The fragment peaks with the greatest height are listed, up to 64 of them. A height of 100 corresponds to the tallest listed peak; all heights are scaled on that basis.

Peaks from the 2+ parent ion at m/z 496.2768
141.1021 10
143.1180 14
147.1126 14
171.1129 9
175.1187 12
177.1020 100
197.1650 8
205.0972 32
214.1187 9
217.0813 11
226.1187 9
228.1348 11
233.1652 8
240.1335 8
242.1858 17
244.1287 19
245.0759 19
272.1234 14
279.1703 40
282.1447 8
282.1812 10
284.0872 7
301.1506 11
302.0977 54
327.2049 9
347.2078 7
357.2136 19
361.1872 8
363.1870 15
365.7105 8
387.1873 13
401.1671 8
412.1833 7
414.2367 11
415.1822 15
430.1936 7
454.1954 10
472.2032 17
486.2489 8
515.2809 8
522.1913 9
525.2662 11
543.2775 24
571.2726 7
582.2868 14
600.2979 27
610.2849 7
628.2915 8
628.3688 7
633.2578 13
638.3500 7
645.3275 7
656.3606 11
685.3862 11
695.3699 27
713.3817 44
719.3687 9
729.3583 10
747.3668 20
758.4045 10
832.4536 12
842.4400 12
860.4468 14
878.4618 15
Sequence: LKDEGLGFL
Confidence: confident
Modified residues: none
Formula: C46H74N10O14
Theoretical neutral mass: 990.5386 Da
Precursor mass error: +0.5 ppm
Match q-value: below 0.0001
Observed mass: 990.539 Da
Residues the ladder does not order: E4-G5
Fragment ions: 302.0977: int DEG, 713.3817: b7, 279.1703: y2, 695.3699: b7-H2O, 543.2775: b5, 357.2136: b3, 242.1858: b2, 878.4618: y8, 415.1822: int DEGL, 860.4468: b8, 842.4400: b8-H2O, 832.4536: a8, 685.3862: a7, 656.3606: b6, 525.2662: b5-H2O, 228.1348: int GLG, 515.2809: a5, 628.3688: a6, 284.0872: int DEG-H2O, 430.1936: int KDEG, 638.3500: b6-H2O

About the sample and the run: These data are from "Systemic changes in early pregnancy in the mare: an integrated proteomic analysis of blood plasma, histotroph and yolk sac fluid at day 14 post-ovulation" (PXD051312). The material is from Equus caballus. Protease: trypsin. The fragmentation method was HCD.